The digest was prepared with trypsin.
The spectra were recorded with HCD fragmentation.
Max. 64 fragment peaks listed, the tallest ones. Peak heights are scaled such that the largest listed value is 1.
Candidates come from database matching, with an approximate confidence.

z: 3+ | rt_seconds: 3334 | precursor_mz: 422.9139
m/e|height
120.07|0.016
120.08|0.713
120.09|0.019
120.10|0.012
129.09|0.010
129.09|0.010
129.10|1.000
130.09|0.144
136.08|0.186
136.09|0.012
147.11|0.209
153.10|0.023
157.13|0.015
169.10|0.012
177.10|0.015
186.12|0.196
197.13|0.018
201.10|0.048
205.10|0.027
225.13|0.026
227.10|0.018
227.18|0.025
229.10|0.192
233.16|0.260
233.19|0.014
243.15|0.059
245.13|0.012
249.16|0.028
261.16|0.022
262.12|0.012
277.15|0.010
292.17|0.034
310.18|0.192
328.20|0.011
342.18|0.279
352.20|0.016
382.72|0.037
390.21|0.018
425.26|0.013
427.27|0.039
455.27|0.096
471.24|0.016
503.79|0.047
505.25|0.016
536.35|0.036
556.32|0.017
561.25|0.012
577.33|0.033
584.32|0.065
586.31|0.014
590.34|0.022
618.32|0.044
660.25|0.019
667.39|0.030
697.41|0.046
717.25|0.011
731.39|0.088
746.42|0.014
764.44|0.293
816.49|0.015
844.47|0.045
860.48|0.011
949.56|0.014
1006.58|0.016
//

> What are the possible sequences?
1) LFGGKPMIIYK: 99%

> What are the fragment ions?
mz,ion
120.08,immonium F
129.10,y1-H2O
130.09,y1-NH3
136.08,immonium Y
147.11,y1
177.10,internal FG-CO
186.12,internal GK
201.10,internal PM-CO
205.10,internal FG
227.18,internal II
229.10,internal PM
233.16,a2
243.15,b2-H2O
245.13,internal MI
249.16,internal IY-CO
261.16,b2
277.15,internal IY
292.17,b6-NH3++
310.18,y2
342.18,internal PMI
382.72,y6++
390.21,internal FGGK
455.27,internal PMII
503.79,y9++
536.35,y4
577.33,y10++
667.39,y5
731.39,b7
764.44,y6
816.49,a8
844.47,b8
949.56,y8
1006.58,y9

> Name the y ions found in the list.
y1, y2, y4, y5, y6, y8, y9 and y10.

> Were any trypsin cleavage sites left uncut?
It has none.

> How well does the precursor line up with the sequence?
We calculate m/z 422.9141, so the error is -0.6 ppm.

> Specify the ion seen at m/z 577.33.
Ion: y10++. m/z: 577.33. Corresponds to the last 10 residues (FGGKPMIIYK), charge 2+.